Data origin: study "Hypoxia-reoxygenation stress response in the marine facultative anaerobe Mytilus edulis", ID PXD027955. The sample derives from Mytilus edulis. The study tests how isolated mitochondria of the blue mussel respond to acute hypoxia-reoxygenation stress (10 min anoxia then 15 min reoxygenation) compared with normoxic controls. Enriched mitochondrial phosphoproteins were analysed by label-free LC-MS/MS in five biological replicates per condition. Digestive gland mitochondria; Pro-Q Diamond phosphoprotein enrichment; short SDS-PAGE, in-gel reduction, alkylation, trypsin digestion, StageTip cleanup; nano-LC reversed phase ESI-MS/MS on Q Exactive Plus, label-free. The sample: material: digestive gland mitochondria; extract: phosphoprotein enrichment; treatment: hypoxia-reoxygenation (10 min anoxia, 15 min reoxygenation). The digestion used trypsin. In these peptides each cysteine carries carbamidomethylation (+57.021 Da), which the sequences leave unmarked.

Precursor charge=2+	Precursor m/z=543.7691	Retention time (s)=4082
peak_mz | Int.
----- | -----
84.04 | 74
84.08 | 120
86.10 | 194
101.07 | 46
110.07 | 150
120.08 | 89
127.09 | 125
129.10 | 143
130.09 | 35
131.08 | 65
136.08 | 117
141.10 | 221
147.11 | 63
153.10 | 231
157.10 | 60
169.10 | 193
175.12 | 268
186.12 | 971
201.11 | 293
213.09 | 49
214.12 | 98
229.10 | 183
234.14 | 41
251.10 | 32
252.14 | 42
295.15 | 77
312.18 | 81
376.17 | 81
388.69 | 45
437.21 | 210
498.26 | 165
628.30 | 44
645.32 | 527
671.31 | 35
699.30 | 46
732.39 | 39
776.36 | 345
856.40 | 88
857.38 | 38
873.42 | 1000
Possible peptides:
* NVPMFWHR (confident, 99%)
Theoretical neutral mass: 1085.5229 Da | Intensity explained: 71% | Bonds covered: 6 of 7 | Protein match: CRYAB (MEDL_63267, A0A8S3VBZ7) | Organism: Mytilus edulis | Order not fixed by the main ion series: N1-V2
Fragment annotation: 175.12 y1+, 312.18 y2+, 498.26 y3+, 645.32 y4+, 776.36 y5+, 388.69 y5++, 873.42 y6+, 437.21 y6++, 214.12 b2+, 295.15 y2-NH3+, 628.30 y4-NH3+, 856.40 y6-NH3+, 186.12 a2+, 201.11 internal PM-CO, 229.10 internal PM, 376.17 internal PMF, 699.30 internal PMFWH, 110.07 Imm-H, 120.08 Imm-F